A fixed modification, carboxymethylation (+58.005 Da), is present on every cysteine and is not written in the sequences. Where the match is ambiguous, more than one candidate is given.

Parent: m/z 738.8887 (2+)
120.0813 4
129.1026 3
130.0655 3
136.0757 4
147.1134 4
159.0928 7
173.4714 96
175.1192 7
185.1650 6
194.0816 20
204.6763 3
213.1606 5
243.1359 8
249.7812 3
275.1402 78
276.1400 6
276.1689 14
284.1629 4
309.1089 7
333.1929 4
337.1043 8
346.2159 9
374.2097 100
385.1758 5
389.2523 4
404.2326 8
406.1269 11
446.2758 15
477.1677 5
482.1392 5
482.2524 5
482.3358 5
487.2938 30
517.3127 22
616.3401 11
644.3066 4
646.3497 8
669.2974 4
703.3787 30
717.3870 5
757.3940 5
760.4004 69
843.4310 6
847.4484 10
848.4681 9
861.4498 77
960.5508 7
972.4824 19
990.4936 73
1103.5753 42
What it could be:
  (fo)-FVVLETGGEAGITR - 85%
Monoisotopic mass: 1475.7620 Da; Precursor error: +0.6 ppm; Bond coverage: 12 of 13; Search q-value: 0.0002; Species: Homo sapiens; Observed mass: 1475.763 Da
Fragment annotation: 120.0813 = Imm-F, 175.1192 = y1, 185.1650 = int VL-CO, 213.1606 = int VL, 243.1359 = int LE, 275.1402 = b2, 276.1689 = y2, 346.2159 = a3, 374.2097 = b3, 389.2523 = y3, 446.2758 = y4, 487.2938 = b4, 517.3127 = y5, 616.3401 = b5, 646.3497 = y6, 703.3787 = y7, 717.3870 = b6, 760.4004 = y8, 843.4310 = y9-H2O, 861.4498 = y9, 972.4824 = y10-H2O, 990.4936 = y10, 1103.5753 = y11

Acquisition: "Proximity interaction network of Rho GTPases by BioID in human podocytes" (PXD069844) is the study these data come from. Sample from Homo sapiens. The sample: material: immortalized podocytes, streptavidin pulldown; treatment: BioID bait Cdc42; genotype: wild type. The digesting enzyme was trypsin. Tandem mass spectra were obtained on Orbitrap Fusion.